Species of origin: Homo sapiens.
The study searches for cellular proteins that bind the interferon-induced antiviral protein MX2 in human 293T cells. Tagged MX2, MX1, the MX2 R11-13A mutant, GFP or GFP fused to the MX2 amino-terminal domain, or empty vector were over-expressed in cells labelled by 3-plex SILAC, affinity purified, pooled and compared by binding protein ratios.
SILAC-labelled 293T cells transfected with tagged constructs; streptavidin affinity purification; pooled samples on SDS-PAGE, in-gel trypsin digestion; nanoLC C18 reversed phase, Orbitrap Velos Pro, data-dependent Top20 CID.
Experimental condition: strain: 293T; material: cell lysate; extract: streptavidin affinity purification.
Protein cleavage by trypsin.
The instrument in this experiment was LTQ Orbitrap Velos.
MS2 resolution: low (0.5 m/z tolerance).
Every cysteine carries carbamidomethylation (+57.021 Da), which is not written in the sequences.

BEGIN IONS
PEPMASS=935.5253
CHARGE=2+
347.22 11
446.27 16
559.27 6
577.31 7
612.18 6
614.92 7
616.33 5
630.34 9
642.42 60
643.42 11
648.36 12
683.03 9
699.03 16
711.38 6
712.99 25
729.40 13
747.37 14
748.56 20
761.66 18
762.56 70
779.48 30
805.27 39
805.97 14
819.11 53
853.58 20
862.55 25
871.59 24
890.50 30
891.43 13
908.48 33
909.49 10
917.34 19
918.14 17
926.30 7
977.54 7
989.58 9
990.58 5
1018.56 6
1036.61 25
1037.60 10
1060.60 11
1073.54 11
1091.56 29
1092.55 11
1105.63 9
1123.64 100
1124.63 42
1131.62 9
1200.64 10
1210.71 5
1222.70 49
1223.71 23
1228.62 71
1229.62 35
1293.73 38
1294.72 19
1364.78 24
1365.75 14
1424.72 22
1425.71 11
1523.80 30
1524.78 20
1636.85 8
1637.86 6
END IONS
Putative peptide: FLSSAAAVSKEHPVVISK
P(correct): 99%
Modifications: none
Mass error: +0.0 ppm
Share of listed intensity explained: 78%
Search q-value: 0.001
Observed mass: 1869.036 Da
Residues the ladder does not order: F1-L2, S3-A5, P13-V14, S17-K18
Fragment annotation:
ion	m/z
y3+	347.22
y4+	446.27
y6+	642.42
y7+	779.48
y8+	908.48
y9+	1036.61
y10+	1123.64
y11+	1222.70
y11++	612.18
y12+	1293.73
y13+	1364.78
y13++	683.03
y16++	805.27
b6+	577.31
b7+	648.36
b8+	747.37
b11+	1091.56
b12+	1228.62
b12++	614.92
b14+	1424.72
b14++	712.99
b15+	1523.80
b16+	1636.85
b16++	819.11
y8-H2O+	890.50
y9-H2O+	1018.56
y10-H2O+	1105.63
b6-H2O+	559.27
b7-H2O+	630.34
b8-H2O+	729.40
b11-H2O+	1073.54
b12-H2O+	1210.71
a12+	1200.64
y6+ isotope	643.42
y8-H2O+ isotope	891.43
y8+ isotope	909.49
y9+ isotope	1037.60
b11+ isotope	1092.55
y10+ isotope	1124.63
y11+ isotope	1223.71
b12+ isotope	1229.62
y12+ isotope	1294.72
y13+ isotope	1365.75
b14+ isotope	1425.71
b15+ isotope	1524.78
b16+ isotope	1637.86